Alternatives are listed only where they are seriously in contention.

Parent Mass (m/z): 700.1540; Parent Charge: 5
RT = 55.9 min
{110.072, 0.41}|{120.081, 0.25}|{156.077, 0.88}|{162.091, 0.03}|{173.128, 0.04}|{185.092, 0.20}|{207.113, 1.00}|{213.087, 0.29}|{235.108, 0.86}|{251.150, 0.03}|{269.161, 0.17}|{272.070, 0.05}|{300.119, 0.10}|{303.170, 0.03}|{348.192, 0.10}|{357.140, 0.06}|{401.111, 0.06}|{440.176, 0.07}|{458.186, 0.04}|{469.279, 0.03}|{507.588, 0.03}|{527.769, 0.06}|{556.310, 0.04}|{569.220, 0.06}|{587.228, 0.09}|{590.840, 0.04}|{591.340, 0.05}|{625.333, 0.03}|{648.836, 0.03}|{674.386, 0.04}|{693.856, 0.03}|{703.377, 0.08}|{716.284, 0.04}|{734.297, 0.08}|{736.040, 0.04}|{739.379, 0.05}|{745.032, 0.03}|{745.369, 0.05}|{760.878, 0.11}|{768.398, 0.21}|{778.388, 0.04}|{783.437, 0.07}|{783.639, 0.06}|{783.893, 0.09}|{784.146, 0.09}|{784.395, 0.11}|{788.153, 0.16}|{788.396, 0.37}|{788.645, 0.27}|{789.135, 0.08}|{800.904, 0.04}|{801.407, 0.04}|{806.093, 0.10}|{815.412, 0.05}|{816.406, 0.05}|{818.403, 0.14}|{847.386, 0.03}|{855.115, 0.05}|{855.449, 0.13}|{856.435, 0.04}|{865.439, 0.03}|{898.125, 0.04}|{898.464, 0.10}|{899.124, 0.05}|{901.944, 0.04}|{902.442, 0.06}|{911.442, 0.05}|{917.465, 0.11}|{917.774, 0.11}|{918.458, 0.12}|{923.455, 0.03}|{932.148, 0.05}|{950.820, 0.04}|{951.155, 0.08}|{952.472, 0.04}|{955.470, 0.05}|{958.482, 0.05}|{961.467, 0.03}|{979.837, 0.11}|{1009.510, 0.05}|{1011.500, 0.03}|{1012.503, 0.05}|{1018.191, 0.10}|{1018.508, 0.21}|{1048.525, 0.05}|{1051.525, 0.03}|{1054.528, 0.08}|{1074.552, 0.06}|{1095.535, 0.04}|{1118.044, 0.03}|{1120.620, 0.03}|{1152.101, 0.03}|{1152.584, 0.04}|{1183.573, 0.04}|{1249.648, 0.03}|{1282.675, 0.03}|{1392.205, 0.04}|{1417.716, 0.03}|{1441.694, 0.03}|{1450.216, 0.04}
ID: SFIPDSGTEFISLTRPLDSHLEHVDFSSLLH, 99%
PTMs: none | Elemental formula: C158H238N40O50 | Calculated monoisotopic mass: 3495.7310 Da | Error: +0.7 ppm | Explained intensity: 61% | Bond coverage: 21 of 30 | Protein match: DENN domain-containing protein 2D (DENND2D, Q9H6A0) | Position in protein: 207-237 | Protein's organism: Homo sapiens | Observed mass: 3495.734 Da | Order taken from the database: S1-F2, P4-D5, G7-T8, L13-R15, P16-D18, S19-H20, S28-L29
Fragment matches: H immonium at 110.072 | F immonium at 120.081 | y(1) at 156.077 | internal PD-CO at 185.092 | a(2) at 207.113 | internal PD at 213.087 | b(2) at 235.108 | y(2)-H2O at 251.150 | y(2) at 269.161 | internal PDS at 300.119 | b(3) at 348.192 | internal PDSG at 357.140 | internal PDSGT at 458.186 | y(4) at 469.279 | y(13)^3 at 507.588 | y(9)^2 at 527.769 | y(5) at 556.310 | internal PDSGTE at 587.228 | y(11)^2 at 648.836 | y(6) at 703.377 | y(19)^3 at 739.379 | y(13)^2 at 760.878 | y(20)^3 at 768.398 | y(21)^3 at 806.093 | y(7) at 818.403 | y(22)^3 at 855.115 | y(22)^3 13C at 855.449 | y(23)^3 at 898.125 | y(23)^3 13C at 898.464 | y(8) at 917.465 | y(16)^2 at 923.455 | y(25)^3 at 950.820 | y(25)^3 13C at 951.155 | y(26)^3 at 979.837 | y(9) at 1054.528 | y(20)^2 at 1152.101 | y(10) at 1183.573

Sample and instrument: Source organism: Homo sapiens. The peptide ions were fragmented by HCD.